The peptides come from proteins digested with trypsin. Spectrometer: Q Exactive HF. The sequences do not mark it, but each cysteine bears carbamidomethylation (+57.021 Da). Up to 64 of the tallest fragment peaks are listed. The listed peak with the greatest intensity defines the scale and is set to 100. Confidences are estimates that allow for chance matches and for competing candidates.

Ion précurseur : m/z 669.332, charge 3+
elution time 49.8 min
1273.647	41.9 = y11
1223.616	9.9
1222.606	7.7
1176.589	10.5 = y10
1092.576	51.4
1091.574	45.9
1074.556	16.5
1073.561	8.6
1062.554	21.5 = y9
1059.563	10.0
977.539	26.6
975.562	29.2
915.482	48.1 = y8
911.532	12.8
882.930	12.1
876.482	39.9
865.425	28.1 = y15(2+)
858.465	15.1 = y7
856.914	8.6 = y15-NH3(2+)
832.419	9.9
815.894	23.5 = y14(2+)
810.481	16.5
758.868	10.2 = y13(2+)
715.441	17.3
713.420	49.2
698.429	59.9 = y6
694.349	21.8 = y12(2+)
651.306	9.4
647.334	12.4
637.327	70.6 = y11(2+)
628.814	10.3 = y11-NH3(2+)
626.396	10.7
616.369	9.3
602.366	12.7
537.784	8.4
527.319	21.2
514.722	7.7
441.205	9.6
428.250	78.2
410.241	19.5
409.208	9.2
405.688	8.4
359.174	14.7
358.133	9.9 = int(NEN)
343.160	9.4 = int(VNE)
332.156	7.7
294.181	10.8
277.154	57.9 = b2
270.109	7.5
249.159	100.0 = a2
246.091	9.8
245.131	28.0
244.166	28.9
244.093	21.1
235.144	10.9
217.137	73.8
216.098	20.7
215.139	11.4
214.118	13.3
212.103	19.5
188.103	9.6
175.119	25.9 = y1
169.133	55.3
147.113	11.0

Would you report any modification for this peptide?
No, nothing to report.

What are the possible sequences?
* LYVNENPNFGCPNALKR | secure, 99%
Another precursor seems to contribute: IMNTYSVVPSPK (2+, m/z 668.35): 147.113 (y1), 244.166 (y2), 245.131 (b2), 359.174 (b3), 428.250 (y4), 527.319 (y5), 713.420 (y7), 876.482 (y8), 1091.574 (y10), 1222.606 (y11)